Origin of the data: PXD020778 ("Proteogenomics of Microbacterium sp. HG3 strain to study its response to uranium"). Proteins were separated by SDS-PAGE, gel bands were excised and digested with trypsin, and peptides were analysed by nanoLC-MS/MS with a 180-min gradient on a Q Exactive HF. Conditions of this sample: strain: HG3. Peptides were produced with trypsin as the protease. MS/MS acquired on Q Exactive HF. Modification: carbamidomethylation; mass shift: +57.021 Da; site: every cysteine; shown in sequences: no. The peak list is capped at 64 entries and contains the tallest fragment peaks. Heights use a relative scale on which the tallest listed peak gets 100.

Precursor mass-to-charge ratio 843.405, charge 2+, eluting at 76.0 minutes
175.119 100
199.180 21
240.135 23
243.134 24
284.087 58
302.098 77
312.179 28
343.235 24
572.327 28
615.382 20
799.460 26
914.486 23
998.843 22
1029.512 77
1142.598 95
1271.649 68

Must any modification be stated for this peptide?
None to report.

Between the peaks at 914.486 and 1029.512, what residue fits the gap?
That is a gap of 115.026, so it matches aspartate (D) (residue mass 115.027).

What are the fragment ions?
m/z 175.119: y1
m/z 1142.598: y9
m/z 1029.512: y8
m/z 302.098: b3
m/z 1271.649: y10
m/z 284.087: b3-H2O
m/z 572.327: y4
m/z 312.179: y2
m/z 799.460: y6
m/z 243.134: LE internal
m/z 914.486: y7

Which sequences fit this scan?
- EGDLELDDNLFLHR, 90%